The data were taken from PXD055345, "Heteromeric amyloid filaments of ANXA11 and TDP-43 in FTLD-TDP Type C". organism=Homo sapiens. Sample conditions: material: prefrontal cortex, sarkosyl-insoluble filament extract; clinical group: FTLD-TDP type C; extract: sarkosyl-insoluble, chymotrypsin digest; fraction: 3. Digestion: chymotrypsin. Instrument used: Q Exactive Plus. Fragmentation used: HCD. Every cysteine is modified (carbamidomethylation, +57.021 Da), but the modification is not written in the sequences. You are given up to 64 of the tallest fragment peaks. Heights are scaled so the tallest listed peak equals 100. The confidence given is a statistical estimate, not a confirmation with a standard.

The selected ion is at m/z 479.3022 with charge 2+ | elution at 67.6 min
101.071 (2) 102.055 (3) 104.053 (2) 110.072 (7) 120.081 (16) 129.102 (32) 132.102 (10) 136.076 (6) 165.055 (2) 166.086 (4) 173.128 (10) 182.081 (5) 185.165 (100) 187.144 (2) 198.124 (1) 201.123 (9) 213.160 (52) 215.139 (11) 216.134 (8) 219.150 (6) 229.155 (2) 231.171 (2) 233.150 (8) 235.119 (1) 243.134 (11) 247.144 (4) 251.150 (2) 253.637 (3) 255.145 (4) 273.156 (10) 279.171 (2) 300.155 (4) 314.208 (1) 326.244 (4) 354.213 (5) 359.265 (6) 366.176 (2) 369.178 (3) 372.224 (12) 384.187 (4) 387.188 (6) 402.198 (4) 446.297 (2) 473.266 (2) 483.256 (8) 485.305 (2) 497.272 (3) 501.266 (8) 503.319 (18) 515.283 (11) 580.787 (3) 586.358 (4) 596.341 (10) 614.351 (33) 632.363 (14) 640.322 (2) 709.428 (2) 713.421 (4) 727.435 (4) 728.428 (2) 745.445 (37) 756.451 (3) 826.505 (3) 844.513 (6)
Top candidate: IVLEGSKVL, 99%
Molecular formula: C44H80N10O13; Theoretical neutral mass: 956.5906 Da; Matched intensity: 65%; Backbone bonds with an ion: 8 of 8; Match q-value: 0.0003; Protein match: Citron Rho-interacting kinase (CIT, O14578); Residues: 1468-1476; Protein's organism: Homo sapiens; Precursor neutral mass: 956.590 Da
Fragment ions:
- immonium E, 102.06
- y(1), 132.10
- a(2), 185.17
- internal SK-H2O, 198.12
- b(2), 213.16
- y(4)-NH3++, 215.14
- internal SK, 216.13
- y(2), 231.17
- internal LE, 243.13
- internal GSK-H2O, 255.15
- internal GSK, 273.16
- internal LEG, 300.16
- b(3), 326.24
- y(3), 359.27
- internal GSKV, 372.22
- internal LEGS, 387.19
- internal EGSK, 402.20
- y(4), 446.30
- y(5)-H2O, 485.31
- y(5), 503.32
- y(6)-H2O, 614.35
- y(6), 632.36
- b(7)-H2O, 709.43
- b(7), 727.44
- y(7), 745.45
- b(8), 826.51
- y(8), 844.51